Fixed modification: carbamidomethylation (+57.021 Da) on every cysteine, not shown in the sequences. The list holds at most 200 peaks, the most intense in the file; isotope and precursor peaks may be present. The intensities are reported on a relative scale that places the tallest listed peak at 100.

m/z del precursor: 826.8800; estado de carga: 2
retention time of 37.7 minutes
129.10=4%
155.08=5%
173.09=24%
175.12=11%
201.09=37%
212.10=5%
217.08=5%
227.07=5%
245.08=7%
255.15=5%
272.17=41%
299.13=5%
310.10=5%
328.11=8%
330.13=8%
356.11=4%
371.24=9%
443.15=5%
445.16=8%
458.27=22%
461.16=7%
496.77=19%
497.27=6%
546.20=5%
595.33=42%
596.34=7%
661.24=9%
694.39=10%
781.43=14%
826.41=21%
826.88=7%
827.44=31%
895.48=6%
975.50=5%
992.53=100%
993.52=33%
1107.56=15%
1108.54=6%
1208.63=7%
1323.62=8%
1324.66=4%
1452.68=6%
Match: AEEDTDPNSVHSVPR
Estimated confidence: secure
PTMs: none
Precursor error: +1.0 ppm
Explained intensity: 76%
Bond coverage: 13 of 14
Protein match: Fibulin-2 (Fbln2, G3V6X1)
Observed mass: 1651.745 Da
Order taken from the database: A1-E2
Labelled peaks:
m/z 992.53: y9
m/z 595.33: y5
m/z 272.17: y2
m/z 201.09: b2
m/z 173.09: a2
m/z 458.27: y4
m/z 496.77: y9^2
m/z 1107.56: y10
m/z 781.43: y7
m/z 175.12: y1
m/z 694.39: y6
m/z 371.24: y3
m/z 661.24: b6
m/z 1323.62: y12
m/z 330.13: b3
m/z 445.16: b4
m/z 245.08: internal ED
m/z 461.16: internal EDTD
m/z 826.88: parent^2
m/z 895.48: y8
m/z 1452.68: y13
m/z 497.27: y9^2 M+1
m/z 212.10: internal PN
m/z 217.08: internal DT
m/z 255.15: y2-NH3
m/z 546.20: b5
m/z 975.50: y9-NH3
m/z 299.13: internal PNS
m/z 227.07: internal ED-H2O

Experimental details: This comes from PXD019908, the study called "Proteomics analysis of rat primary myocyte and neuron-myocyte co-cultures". The origin of the sample is Rattus norvegicus. Sample conditions: material: neonatal cardiomyocyte and sympathetic neuron co-culture cells; treatment: co-culture with sympathetic stellate neurons. The proteins underwent trypsin digestion. Mass spectrometer used: Q Exactive.